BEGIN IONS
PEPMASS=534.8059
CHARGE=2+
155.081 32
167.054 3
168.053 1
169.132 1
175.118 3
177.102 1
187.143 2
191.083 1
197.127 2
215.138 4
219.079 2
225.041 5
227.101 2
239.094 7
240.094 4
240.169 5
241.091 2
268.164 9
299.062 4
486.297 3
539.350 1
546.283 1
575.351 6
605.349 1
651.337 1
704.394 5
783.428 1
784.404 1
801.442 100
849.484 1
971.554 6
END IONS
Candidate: PGIPESSLLR (high, 99%)
Precursor mass error: -0.2 ppm
Bonds covered: 6 of 9
Observed mass: 1067.597 Da
Stretches of unproven order: S6-L9
Fragment ions:
  801.442 y7
  155.081 b2
  268.164 b3
  971.554 y9
  575.351 y5
  240.169 a3
  704.394 y6
  175.118 y1
  227.101 PE internal
  783.428 y7-H2O

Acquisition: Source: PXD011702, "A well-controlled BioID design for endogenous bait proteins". In terms of species, the sample is from Homo sapiens. Conditions of this sample: strain: HCT116; material: cells; treatment: doxorubicin and biotin; dose: doxorubicin 1 µM; biotin 50 µM; time: 24 h; medium: McCoy's 5A with dialyzed FBS; extract: streptavidin enrichment of biotinylated proteins. Digestion of the proteins employed trypsin. Acquisition instrument: Q Exactive. These are deconvoluted peaks, so an ion of higher charge, the precursor included, can appear at its 1+ m/z.